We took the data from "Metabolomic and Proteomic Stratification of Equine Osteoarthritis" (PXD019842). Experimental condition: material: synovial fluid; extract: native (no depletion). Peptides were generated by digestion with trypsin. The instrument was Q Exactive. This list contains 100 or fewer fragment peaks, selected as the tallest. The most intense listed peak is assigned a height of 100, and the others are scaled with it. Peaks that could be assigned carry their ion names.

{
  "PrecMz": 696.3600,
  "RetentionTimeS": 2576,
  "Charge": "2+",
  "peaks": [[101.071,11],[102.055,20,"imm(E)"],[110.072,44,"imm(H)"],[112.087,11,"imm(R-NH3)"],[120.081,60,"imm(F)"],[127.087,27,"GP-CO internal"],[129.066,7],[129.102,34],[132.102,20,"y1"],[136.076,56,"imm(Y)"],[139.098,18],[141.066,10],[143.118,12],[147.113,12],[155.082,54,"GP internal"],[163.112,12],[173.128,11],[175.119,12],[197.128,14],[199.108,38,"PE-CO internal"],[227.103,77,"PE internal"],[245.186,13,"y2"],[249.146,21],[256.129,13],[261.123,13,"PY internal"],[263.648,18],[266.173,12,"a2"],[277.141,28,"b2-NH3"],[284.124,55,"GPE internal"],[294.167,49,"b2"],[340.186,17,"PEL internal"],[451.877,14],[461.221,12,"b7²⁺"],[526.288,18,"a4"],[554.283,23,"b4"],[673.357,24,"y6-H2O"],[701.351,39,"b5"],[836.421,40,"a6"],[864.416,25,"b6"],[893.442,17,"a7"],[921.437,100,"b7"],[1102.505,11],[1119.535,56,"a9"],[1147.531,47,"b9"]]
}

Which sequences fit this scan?
1) RHPYFYGPELL: 99%

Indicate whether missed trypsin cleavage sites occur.
Missed sites: 1, after R1.